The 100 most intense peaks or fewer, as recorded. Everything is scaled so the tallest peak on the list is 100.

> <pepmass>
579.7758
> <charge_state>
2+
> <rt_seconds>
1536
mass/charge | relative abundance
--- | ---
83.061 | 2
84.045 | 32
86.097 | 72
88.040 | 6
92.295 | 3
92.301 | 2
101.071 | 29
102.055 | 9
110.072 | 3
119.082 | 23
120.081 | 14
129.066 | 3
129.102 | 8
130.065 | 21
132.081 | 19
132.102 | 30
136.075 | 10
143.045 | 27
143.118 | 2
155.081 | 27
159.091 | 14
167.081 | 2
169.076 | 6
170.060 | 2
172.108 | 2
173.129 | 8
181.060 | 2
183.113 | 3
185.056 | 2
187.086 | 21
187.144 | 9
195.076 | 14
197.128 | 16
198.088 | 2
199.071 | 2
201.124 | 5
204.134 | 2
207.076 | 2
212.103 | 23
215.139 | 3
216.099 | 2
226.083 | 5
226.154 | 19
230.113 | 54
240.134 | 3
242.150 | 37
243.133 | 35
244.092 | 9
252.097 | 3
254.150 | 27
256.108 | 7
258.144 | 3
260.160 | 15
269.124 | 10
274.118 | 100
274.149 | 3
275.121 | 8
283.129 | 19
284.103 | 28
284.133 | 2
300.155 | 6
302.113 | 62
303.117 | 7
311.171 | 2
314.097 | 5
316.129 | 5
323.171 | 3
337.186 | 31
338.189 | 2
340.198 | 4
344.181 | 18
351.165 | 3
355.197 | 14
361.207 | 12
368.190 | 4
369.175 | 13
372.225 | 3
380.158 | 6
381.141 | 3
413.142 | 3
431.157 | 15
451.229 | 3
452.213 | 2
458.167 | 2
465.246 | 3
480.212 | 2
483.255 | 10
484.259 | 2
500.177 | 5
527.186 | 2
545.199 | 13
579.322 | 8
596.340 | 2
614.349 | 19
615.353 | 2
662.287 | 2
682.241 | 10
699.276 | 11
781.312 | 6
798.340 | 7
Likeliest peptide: DWENPGVTQL 0.99
Elemental formula: C51H75N13O18 | Precursor error: +1.5 ppm | Explained intensity: 68% | Cleavages seen: 7 of 9 | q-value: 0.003 | Peptide ends: one end was not made by the enzyme | Stretches of unproven order: D1-W2, P5-G6
Matched peaks: {"84.045": "immonium E-H2O", "86.097": "immonium L/I", "88.040": "a1", "101.071": "immonium Q", "102.055": "immonium E", "132.102": "y1", "155.081": "internal PG", "159.091": "immonium W", "173.129": "internal VT-CO", "183.113": "internal VT-H2O", "201.124": "internal VT", "212.103": "internal NP", "216.099": "internal EN-CO", "226.083": "internal EN-H2O", "230.113": "internal TQ", "240.134": "internal GVT-H2O", "242.150": "y2-H2O", "243.133": "y2-NH3", "244.092": "internal EN", "254.150": "internal PGV", "258.144": "internal GVT", "260.160": "y2", "269.124": "internal NPG", "274.118": "a2", "275.121": "a2 13C", "284.103": "b2-H2O", "302.113": "b2", "303.117": "b2 13C", "316.129": "internal WE", "344.181": "y3-NH3", "355.197": "internal PGVT", "361.207": "y3", "368.190": "internal NPGV", "413.142": "b3-H2O", "431.157": "b3", "483.255": "internal PGVTQ", "484.259": "internal PGVTQ 13C", "527.186": "b4-H2O", "545.199": "b4", "596.340": "y6-H2O", "614.349": "y6", "615.353": "y6 13C", "682.241": "b6-NH3", "699.276": "b6", "781.312": "b7-NH3", "798.340": "b7"}

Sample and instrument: The digestion used trypsin. Fragmentation was carried out by HCD.